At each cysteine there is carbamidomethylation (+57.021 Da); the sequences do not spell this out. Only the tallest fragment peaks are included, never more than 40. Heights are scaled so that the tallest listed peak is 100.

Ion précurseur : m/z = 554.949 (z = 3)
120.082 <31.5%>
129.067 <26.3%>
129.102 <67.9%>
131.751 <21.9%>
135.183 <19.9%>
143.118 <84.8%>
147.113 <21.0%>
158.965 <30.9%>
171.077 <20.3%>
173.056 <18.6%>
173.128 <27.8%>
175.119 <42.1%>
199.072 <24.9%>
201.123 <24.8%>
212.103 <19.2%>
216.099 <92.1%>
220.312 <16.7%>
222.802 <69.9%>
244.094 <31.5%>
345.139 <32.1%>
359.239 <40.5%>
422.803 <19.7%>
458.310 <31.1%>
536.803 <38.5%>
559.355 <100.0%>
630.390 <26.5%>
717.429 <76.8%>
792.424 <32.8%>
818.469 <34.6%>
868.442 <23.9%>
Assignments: 175.12 (y1 +R), 359.24 (y3 +LA), 458.31 (y4 +V), 559.36 (y5 +T), 630.39 (y6 +A), 717.43 (y7 +S), 818.47 (y8 +T), 216.10 (b2 +TN), 345.14 (b3 +E), 199.07 (b2-NH3), 129.07 (internal AG), 173.06 (internal GD), 173.13 (internal TV-CO), 201.12 (internal TV), 244.09 (internal NE)
Best match: TNEVAGDGTTSATVLAR
Conf.: 99%
Lower-ranked matches: none
Modified residues: none
Chemical formula: C67H115N21O28
Share of listed intensity explained: 55%
Bonds covered: 9 of 16

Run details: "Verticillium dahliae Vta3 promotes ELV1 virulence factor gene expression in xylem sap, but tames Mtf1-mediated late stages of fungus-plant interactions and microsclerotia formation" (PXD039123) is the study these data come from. The origin of the sample is Verticillium dahliae JR2. Sample details: strain: JR2; material: mycelium; medium: potato dextrose medium; time: 5 days growth; extract: GFP-Trap pull-down eluate. The proteins had been digested by trypsin. The peptides were measured on Q Exactive HF. The peak lists were processed by MaxQuant, which moves fragments of known charge to their 1+ m/z.